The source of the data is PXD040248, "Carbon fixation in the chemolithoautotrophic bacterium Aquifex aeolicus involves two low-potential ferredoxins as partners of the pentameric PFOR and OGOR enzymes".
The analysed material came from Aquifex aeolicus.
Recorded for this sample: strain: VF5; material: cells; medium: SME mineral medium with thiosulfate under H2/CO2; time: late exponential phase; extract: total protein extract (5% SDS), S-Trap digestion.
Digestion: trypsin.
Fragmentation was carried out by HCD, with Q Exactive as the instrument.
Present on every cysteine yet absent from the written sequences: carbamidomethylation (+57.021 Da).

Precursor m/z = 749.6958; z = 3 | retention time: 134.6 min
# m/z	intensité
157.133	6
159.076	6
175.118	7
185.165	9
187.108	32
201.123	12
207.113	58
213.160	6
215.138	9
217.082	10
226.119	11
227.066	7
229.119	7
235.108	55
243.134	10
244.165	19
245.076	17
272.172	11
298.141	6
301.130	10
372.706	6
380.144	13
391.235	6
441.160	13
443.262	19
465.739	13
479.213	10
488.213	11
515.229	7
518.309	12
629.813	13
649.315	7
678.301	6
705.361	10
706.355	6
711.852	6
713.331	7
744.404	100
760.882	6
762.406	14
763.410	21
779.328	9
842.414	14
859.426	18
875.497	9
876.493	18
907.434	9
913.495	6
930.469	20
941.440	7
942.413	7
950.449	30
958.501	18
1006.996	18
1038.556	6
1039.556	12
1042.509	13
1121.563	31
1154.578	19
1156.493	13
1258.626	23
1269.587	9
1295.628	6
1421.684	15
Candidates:
- YAISEYVYHYVDPEFVPR (almost certain, 99%)
Modified residues: none | Formula: C108H147N23O30 | Monoisotopic mass: 2246.0684 Da | Mass error: -1.3 ppm | Explained intensity: 55% | Protein: Aconitate hydratase A (aco, O67656) | Taxon: Aquifex aeolicus | Peptide ends: one end was not made by the enzyme | Residues whose order the peaks leave open: S4-E5, P13-E14, F15-V16
What each peak is:
744.404  y6
207.113  a2
235.108  b2
1121.563  y9
950.449  y15^2
1258.626  y10
958.501  y8
1006.996  y16^2
859.426  y7
1421.684  y11
842.414  y13^2
1042.509  y17^2
629.813  y10^2
380.144  int SEY
201.123  int IS
518.309  y4
272.172  y2
301.130  int YH
217.082  int SE
479.213  int SEYV
175.118  y1
515.229  int HYVD
941.440  y15-H2O^2
372.706  y6^2
760.882  y12^2